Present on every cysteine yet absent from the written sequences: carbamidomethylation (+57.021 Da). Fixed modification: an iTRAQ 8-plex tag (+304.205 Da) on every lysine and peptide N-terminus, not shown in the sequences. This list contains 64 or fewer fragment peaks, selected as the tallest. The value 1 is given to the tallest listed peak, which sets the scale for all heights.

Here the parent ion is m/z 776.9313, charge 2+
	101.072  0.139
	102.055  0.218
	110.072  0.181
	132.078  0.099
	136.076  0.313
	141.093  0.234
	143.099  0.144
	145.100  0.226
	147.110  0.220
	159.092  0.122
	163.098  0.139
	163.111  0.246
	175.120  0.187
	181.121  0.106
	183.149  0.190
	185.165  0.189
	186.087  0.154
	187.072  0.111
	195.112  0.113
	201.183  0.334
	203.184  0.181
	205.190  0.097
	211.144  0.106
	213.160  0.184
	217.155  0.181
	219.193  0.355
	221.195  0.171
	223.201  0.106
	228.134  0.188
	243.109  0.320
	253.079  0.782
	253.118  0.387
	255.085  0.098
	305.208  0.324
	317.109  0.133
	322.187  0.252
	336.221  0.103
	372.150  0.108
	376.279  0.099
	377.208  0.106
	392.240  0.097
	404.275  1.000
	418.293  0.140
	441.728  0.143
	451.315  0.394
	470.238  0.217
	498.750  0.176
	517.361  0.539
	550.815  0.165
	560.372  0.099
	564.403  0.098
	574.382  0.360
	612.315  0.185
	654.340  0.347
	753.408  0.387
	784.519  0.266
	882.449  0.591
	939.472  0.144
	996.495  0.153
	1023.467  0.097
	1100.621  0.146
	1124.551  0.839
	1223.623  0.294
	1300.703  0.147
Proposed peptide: SFDVEGGQVLVV
Confidence: 99%
Modified residues: only the fixed ones
Precursor error: +1.9 ppm
Protein match: Apoptosis-inducing factor 3 (C7M84_023472, A0A423U3R0)
Taxon: Penaeus vannamei
Measured neutral mass: 1551.848 Da
Annotation: 101.072 immonium Q; 102.055 immonium E; 217.155 y2; 243.109 int(GGQ); 372.150 int(EGGQ); 392.240 b1; 654.340 b3; 753.408 b4; 882.449 b5; 939.472 b6; 996.495 b7; 1124.551 b8; 1223.623 b9

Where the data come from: Source species: Penaeus vannamei. Sample details: material: hepatopancreas; treatment: white spot syndrome virus infection; time: 12 h post infection. For digestion, trypsin was used. The experiment used Q Exactive HF as its mass spectrometer.